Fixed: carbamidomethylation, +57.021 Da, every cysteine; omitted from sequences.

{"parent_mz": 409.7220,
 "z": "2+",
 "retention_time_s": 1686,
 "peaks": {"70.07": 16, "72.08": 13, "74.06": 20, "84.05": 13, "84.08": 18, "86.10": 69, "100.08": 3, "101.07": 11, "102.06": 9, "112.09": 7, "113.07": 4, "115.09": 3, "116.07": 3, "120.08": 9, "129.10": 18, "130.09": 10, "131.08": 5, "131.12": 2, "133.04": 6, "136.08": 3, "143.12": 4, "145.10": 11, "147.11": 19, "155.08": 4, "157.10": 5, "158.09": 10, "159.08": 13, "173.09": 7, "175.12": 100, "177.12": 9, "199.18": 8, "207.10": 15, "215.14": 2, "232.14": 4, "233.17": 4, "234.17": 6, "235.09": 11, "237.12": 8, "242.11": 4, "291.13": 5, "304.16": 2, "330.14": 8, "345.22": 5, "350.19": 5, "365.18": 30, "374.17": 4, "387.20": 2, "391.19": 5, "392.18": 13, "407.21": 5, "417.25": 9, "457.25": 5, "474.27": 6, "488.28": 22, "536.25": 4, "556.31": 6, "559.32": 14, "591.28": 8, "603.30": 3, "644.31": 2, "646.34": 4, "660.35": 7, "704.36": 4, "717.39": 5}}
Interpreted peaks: 175.12 = y(1) | 304.16 = y(2) | 488.28 = y(4) | 559.32 = y(5) | 717.39 = y(7) | 159.08 = b(2) | 158.09 = y(1)-NH3 | 350.19 = y(7)-H2O^2+ | 242.11 = b(3)-H2O | 74.06 = a(1) | 131.08 = a(2) | 145.10 = int(TA-CO) | 155.08 = int(TA-H2O) | 173.09 = int(TA) | 84.05 = imm E-H2O | 86.10 = imm L/I | 102.06 = imm E | 112.09 = imm R-NH3
Candidate: TGTAAIER
Probability: 99%
Alternative assignments: none close
Molecular formula: C33H59N11O13
Share of listed intensity explained: 48%
Cleavages seen: 6 of 7
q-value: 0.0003
Species: Mus musculus
Residues whose order the peaks leave open: A5-I6

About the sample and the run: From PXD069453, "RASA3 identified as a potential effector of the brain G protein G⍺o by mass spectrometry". The sample was sourced from Mus musculus. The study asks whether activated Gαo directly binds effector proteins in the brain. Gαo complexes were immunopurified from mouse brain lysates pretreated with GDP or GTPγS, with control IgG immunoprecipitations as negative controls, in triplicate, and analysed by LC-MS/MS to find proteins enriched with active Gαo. The sample: material: whole brain lysate immunoprecipitate; treatment: anti-Gαo IP, GDP; dose: 100 µM nucleotide; extract: gel plug in-gel tryptic digest. The digesting enzyme was trypsin. Spectrometer: Q Exactive Plus.